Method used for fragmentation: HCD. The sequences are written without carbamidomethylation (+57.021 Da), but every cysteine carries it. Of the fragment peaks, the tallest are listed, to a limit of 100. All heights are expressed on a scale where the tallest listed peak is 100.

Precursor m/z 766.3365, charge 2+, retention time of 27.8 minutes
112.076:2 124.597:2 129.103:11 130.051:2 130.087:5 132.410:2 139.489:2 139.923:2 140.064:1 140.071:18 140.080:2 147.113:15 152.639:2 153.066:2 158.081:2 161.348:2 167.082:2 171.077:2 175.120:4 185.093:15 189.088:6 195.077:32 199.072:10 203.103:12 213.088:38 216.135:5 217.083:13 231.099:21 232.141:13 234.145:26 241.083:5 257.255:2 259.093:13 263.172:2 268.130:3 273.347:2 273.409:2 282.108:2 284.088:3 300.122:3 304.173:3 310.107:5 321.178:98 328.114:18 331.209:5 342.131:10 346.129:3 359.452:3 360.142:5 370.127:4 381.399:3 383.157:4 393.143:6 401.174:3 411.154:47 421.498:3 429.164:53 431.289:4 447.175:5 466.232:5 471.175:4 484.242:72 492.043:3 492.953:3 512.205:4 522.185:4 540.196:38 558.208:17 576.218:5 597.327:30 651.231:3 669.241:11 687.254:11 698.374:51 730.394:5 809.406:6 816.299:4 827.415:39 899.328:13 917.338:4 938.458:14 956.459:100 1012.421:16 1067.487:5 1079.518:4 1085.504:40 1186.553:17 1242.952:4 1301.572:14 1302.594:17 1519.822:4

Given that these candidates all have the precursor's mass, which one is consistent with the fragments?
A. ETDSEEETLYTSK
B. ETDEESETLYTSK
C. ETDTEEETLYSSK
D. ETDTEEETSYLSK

C (ETDTEEETLYSSK). Compare the matched b and y ions: 6 for A, 6 for B, 15 for C and 13 for D.

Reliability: 99%
Fragment matches: y1 = 147.113, y2 = 234.145, y3 = 321.178, y4 = 484.242, y5 = 597.327, y6 = 698.374, y7 = 827.415, y8 = 956.459, y9 = 1085.504, y10 = 1186.553, y11 = 1301.572, b2 = 231.099, b3 = 346.129, b4 = 447.175, b5 = 576.218, y1-H2O = 129.103, y1-NH3 = 130.087, y2-H2O = 216.135, y4-H2O = 466.232, y7-H2O = 809.406, y8-H2O = 938.458, y9-H2O = 1067.487, b2-H2O = 213.088, b3-H2O = 328.114, b4-H2O = 429.164, b5-H2O = 558.208, b6-H2O = 687.254, b7-H2O = 816.299, b8-H2O = 917.338, a2 = 203.103, TD-CO internal = 189.088, TD-H2O internal = 199.072, TD internal = 217.083, EE-H2O internal = 241.083, EE internal = 259.093, TEE-H2O internal = 342.131, TEE internal = 360.142